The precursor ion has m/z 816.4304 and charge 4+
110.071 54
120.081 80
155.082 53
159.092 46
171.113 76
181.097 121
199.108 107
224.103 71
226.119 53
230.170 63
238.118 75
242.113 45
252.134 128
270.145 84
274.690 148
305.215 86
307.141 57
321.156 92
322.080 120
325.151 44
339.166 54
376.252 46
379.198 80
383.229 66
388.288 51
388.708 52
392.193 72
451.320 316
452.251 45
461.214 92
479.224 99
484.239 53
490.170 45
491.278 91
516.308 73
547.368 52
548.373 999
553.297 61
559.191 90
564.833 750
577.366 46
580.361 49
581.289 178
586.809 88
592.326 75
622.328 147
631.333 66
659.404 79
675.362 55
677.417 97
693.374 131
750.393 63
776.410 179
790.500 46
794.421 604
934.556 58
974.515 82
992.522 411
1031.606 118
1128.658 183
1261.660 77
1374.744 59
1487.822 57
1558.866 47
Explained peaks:
int. PG	155.082
int. TP-CO	171.113
int. TP-H2O	181.097
int. TP	199.108
int. PGS-H2O	224.103
int. APG	226.119
int. PGS	242.113
int. PPG	252.134
int. PTA	270.145
y2 2+	274.690
whole tag	305.215
int. PGS(+79.97)	322.080
int. SPPG	339.166
b1	376.252
int. PTAI	383.229
y1	451.320
int. PPGSL	452.251
int. PGSLE	484.239
int. PGS(+79.97)PA	490.170
b2	491.278
y7 2+	516.308
y2	548.373
y8 2+	564.833
int. PPGSLE	581.289
b3	592.326
y3-H2O	659.404
b4-H2O	675.362
y3	677.417
b4	693.374
b5-H2O	776.410
y4	790.500
b5	794.421
y6	934.556
b7-H2O	974.515
b7	992.522
y7	1031.606
y8	1128.658
b10	1261.660
b11	1374.744
b12	1487.822
b13	1558.866
Best candidate: (+304.21)-ADTTTPTPTAILAPGS(+79.97)PASPPGSLEPK(+304.21)
Probability: 75%
Alternatives: (+304.21)-ADTTTPTPTAILAPGSPAS(+79.97)PPGSLEPK(+304.21) (25%)
Measured neutral mass: 3261.692 Da

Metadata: Material from Homo sapiens was analysed. CSK lysis, reduction/alkylation, LysC/trypsin digestion, TMTpro 16plex labelling, pooling, high pH reversed-phase fractionation, Fe-NTA phosphopeptide enrichment; nanoLC on Aurora C18, 100 min gradient, Orbitrap Exploris 480 turboTMTpro, HCD. Recorded for this sample: strain: HEC-50B; material: cells; time: 12 days culture; extract: phosphopeptides (Fe-NTA enrichment); mixed conditions: wild type and MAPK14 knockout, 2D monolayer and 3D spheroid; fraction: 2. Enzyme used for proteolysis: trypsin. Which instrument and fragmentation? Orbitrap Exploris 480 and HCD.